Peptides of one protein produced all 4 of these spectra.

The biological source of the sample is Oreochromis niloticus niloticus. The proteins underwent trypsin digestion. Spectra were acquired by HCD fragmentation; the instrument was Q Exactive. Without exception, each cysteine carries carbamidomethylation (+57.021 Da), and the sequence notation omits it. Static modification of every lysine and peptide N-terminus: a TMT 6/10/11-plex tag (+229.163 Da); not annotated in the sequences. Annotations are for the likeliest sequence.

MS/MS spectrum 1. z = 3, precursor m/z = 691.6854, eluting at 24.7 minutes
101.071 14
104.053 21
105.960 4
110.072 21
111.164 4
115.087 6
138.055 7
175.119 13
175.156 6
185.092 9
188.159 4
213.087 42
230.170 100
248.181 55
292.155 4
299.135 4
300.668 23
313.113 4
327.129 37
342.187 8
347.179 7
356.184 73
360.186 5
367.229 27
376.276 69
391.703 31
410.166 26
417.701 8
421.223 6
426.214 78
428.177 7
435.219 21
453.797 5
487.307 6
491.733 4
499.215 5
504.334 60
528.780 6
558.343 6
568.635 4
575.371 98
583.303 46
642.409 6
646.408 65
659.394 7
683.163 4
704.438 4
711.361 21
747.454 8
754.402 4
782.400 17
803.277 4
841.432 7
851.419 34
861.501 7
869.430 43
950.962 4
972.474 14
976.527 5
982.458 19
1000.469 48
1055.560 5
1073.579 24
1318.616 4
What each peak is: 376.276 [y1] | 504.334 [y2] | 575.371 [y3] | 646.408 [y4] | 747.454 [y5] | 861.501 [y6] | 976.527 [y7] | 1073.579 [y8] | 367.229 [b1] | 583.303 [b3] | 292.155 [b3(2+)] | 711.361 [b4] | 356.184 [b4(2+)] | 782.400 [b5] | 391.703 [b5(2+)] | 869.430 [b6] | 435.219 [b6(2+)] | 1000.469 [b7] | 487.307 [y2-17] | 558.343 [y3-17] | 1055.560 [y8-18] | 528.780 [y8-17(2+)] | 347.179 [b4-18(2+)] | 851.419 [b6-18] | 426.214 [b6-18(2+)] | 982.458 [b7-18] | 491.733 [b7-18(2+)] | 754.402 [a5] | 841.432 [a6] | 972.474 [a7] | 185.092 [int. PD-28] | 213.087 [int. PD] | 327.129 [int. PDN] | 428.177 [int. PDNT] | 499.215 [int. PDNTA] | 101.071 [imm Q] | 104.053 [imm M] | 110.072 [imm H] | 230.170 [whole tag]
Likeliest peptide: HTDQASMPDNTAAQK
Conf.: 99%

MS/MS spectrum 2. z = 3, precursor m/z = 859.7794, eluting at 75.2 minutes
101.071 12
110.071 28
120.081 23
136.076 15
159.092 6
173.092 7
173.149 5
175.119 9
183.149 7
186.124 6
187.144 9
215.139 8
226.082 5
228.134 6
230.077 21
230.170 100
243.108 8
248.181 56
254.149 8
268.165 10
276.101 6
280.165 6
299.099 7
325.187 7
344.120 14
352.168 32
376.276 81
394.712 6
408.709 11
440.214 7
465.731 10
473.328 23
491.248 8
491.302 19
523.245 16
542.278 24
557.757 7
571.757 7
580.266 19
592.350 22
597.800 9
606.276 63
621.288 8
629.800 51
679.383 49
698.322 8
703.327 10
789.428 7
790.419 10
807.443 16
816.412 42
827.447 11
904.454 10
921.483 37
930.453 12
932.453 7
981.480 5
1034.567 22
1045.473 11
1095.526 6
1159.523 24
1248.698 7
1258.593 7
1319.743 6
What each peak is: 376.276 [y1] | 491.302 [y2] | 592.350 [y3] | 679.383 [y4] | 807.443 [y5] | 921.483 [y6] | 1034.567 [y7] | 1248.698 [y9] | 1319.743 [y10] | 491.248 [b2] | 606.276 [b3] | 703.327 [b4] | 816.412 [b5] | 930.453 [b6] | 1045.473 [b7] | 1159.523 [b8] | 1258.593 [b9] | 789.428 [y5-18] | 790.419 [y5-17] | 904.454 [y6-17] | 542.278 [b3-64] | 981.480 [b7-64] | 1095.526 [b8-64] | 173.092 [int. AT] | 187.144 [int. TL-28] | 215.139 [int. TL] | 228.134 [int. LN] | 230.077 [int. ND] | 243.108 [int. NQ] | 325.187 [int. PLN] | 344.120 [int. NDN] | 440.214 [int. DPLN] | 101.071 [imm Q] | 230.170 [whole tag]
Likeliest peptide: NM(+15.99)DPLNDNVATLLNQSTDK
Conf.: 99%

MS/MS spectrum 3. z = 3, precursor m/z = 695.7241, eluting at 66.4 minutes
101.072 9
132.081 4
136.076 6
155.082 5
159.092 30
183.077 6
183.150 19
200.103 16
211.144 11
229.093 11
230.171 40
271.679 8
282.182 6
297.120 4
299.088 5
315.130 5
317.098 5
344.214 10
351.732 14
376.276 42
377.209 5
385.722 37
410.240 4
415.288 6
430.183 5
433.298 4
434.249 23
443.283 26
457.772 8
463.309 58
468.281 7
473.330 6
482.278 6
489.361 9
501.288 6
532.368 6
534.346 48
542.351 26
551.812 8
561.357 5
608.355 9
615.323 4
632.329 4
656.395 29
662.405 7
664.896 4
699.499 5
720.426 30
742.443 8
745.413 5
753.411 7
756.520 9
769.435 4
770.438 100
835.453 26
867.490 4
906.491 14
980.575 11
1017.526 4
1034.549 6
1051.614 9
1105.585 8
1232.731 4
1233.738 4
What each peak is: 376.276 [y1] | 463.309 [y2] | 534.346 [y3] | 720.426 [y4] | 835.453 [y5] | 906.491 [y6] | 1034.549 [y7] | 1105.585 [y8] | 344.214 [b1] | 443.283 [b2] | 542.351 [b3] | 656.395 [b4] | 770.438 [b5] | 867.490 [b6] | 980.575 [b7] | 1051.614 [b8] | 1017.526 [y7-17] | 753.411 [b5-17] | 415.288 [a2] | 742.443 [a5] | 183.150 [int. PL-28] | 200.103 [int. AQ] | 211.144 [int. PL] | 229.093 [int. NN] | 282.182 [int. PLA] | 315.130 [int. QAD] | 410.240 [int. PLAQ] | 101.072 [imm Q] | 159.092 [imm W] | 230.171 [whole tag]
Likeliest peptide: NVVNNPLAQADWASK
Conf.: 99%

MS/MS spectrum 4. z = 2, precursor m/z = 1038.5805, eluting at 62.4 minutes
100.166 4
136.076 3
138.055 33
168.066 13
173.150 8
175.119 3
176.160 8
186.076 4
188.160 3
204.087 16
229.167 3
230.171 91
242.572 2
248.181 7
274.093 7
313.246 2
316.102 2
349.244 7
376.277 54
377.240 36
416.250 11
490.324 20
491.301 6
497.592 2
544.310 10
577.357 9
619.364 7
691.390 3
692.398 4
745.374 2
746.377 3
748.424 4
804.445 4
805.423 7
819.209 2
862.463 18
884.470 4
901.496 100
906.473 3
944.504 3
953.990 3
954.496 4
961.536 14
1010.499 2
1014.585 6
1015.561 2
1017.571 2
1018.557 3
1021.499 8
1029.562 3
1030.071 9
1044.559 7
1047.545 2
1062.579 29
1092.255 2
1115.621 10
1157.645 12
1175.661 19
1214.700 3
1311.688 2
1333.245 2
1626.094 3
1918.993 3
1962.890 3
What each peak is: 376.277 [y1] | 491.301 [y2] | 619.364 [y3] | 804.445 [y5] | 901.496 [y6] | 1014.585 [y7] | 1115.621 [y8] | 1214.700 [y9] | 377.240 [b1] | 490.324 [b2] | 577.357 [b3] | 691.390 [b4] | 748.424 [b5] | 862.463 [b6] | 961.536 [b7] | 1062.579 [b8] | 1175.661 [b9] | 884.470 [y6-17] | 944.504 [b7-17] | 1044.559 [b8-18] | 1157.645 [b9-18] | 349.244 [a1] | 1029.562 [precursor-18(2+)] | 1030.071 [precursor-17(2+)] | 230.171 [whole tag]
Likeliest peptide: FLSNGNVTIPGQQDK
Conf.: 99%

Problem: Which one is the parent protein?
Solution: Myosin-9 (MYH9, A0A669EBV6).